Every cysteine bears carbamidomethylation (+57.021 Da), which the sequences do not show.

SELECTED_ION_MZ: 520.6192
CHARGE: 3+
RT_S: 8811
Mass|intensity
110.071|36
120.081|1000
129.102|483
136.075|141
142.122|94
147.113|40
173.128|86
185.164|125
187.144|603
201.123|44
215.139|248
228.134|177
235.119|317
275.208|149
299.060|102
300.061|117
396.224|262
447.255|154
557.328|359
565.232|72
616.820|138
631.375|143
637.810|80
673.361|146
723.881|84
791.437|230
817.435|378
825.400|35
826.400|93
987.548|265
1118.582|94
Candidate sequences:
1) ITLNMGLGEAIGDKK (almost certain, 99%)
Calculated mass: 1558.8389 Da
Explained intensity: 49%
Cleavages seen: 10 of 14
Taxon: Pseudomonas putida
Measured neutral mass: 1558.836 Da
Stretches of unproven order: G6-L7, G8-E9, A10-I11, G12-D13
Fragment assignments: 129.10 [y1-H2O], 147.11 [y1], 187.14 [a2], 215.14 [b2], 228.13 [int(GLG)], 275.21 [y2], 447.26 [y4], 616.82 [y12++], 631.38 [y6], 673.36 [y13++], 723.88 [y14++], 817.44 [y8], 987.55 [y10], 1118.58 [y11]

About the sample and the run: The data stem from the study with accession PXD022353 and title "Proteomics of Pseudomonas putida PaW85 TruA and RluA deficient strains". The origin of the sample is Pseudomonas putida KT2440. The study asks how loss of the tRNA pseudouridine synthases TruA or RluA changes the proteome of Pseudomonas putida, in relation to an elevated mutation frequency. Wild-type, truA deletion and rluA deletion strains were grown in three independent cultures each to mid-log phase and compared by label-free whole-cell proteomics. Conditions of this sample: strain: PaW85 (KT2440 isogenic); material: whole cells; genotype: rluA deletion; medium: M9 glucose + casamino acids; time: mid-log phase. The digesting enzyme was trypsin. Mass spectrometer used: LTQ Orbitrap XL.